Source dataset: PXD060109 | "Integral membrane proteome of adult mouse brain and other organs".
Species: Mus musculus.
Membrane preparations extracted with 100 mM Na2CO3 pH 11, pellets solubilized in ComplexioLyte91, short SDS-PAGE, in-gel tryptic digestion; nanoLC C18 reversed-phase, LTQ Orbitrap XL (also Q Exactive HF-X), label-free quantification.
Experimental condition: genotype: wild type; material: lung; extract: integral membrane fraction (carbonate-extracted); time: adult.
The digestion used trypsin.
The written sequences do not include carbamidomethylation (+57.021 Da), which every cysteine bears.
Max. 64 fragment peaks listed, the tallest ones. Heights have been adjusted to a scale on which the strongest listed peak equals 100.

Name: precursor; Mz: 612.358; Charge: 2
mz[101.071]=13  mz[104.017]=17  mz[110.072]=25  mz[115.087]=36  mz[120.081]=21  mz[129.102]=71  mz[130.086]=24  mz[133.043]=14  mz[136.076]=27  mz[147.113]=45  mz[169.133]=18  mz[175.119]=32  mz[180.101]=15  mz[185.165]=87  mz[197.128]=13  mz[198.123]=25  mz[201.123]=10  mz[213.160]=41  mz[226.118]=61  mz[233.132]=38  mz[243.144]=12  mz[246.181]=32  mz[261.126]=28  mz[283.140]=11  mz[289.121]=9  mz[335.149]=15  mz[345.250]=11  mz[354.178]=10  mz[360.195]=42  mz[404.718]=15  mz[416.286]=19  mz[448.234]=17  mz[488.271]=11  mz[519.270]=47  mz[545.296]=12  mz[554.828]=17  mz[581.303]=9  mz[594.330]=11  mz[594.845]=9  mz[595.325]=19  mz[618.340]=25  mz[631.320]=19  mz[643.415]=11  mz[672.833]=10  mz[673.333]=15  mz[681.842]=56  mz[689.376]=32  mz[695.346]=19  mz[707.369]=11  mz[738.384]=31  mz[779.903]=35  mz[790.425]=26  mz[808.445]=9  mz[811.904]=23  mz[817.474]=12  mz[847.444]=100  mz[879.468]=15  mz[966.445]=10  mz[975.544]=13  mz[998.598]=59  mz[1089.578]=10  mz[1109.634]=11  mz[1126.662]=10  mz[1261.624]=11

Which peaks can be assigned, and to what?
m/z 147.113: y1
m/z 246.181: y2
m/z 345.250: y3
m/z 416.286: y4
m/z 643.415: y6
m/z 998.598: y10
m/z 1126.662: y11
m/z 226.118: b2
m/z 283.140: b3
m/z 581.303: b6
m/z 695.346: b7
m/z 879.468: b9
m/z 129.102: y1-H2O
m/z 130.086: y1-NH3
m/z 1109.634: y11-NH3
m/z 790.425: b8-H2O
m/z 198.123: a2
m/z 101.071: immonium Q

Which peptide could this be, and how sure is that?
PQGGLQNIAVVK, probability 99%

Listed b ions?
b2, b3, b6, b7 and b9.

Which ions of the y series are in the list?
y1, y2, y3, y4, y6, y10 and y11.